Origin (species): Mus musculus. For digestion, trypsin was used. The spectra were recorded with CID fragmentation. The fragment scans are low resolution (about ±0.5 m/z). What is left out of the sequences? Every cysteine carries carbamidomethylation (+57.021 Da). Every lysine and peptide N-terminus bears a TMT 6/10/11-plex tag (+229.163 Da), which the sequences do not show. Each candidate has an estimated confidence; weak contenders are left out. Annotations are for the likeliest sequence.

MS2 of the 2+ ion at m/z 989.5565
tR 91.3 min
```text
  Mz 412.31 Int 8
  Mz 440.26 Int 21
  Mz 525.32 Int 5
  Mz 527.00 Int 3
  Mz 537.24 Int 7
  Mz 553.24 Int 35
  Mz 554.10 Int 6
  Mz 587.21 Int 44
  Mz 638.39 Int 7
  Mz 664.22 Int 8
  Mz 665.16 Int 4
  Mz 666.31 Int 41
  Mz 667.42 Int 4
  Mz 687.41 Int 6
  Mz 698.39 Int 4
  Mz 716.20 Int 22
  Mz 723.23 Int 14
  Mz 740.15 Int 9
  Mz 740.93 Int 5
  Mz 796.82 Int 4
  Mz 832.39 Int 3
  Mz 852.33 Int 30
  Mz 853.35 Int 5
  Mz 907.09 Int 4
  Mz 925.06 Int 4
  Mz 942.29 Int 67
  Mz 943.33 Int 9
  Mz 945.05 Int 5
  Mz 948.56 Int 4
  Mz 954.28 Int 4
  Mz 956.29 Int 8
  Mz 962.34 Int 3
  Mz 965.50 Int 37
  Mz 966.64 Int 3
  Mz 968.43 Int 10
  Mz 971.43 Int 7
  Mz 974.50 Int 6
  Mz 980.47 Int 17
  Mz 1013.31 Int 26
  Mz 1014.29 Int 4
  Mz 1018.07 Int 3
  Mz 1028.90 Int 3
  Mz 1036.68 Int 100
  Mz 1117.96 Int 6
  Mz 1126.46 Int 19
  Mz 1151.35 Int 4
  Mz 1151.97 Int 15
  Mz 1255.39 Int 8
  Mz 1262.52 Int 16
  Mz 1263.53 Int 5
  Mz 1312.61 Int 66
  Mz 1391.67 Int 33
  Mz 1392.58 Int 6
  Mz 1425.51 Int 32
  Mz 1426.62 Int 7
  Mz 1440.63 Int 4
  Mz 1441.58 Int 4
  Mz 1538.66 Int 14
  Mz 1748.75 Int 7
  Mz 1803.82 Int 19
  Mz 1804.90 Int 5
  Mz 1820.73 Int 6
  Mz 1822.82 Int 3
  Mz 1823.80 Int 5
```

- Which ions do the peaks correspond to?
  1036.68 = b8, 942.29 = y8, 1312.61 = y12, 587.21 = y5, 666.31 = b4, 965.50 = b7, 553.24 = b3, 1391.67 = b11, 1425.51 = y13, 852.33 = b6, 1013.31 = y9, 716.20 = y6, 440.26 = b2, 1803.82 = b15, 1126.46 = y10, 980.47 = parent-18^2, 1262.52 = b10, 1538.66 = y14, 723.23 = b5, 943.33 = y8 isotope, 1255.39 = y11, 412.31 = a2, 1426.62 = y13 isotope, 638.39 = a4, 1392.58 = b11 isotope, 554.10 = b3 isotope, 525.32 = a3, 1263.53 = b10 isotope, 853.35 = b6 isotope, 1804.90 = b15 isotope, 1014.29 = y9 isotope, 667.42 = b4 isotope, 966.64 = b7 isotope

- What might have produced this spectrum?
  PLLIGELAPEEPSLDR (99%)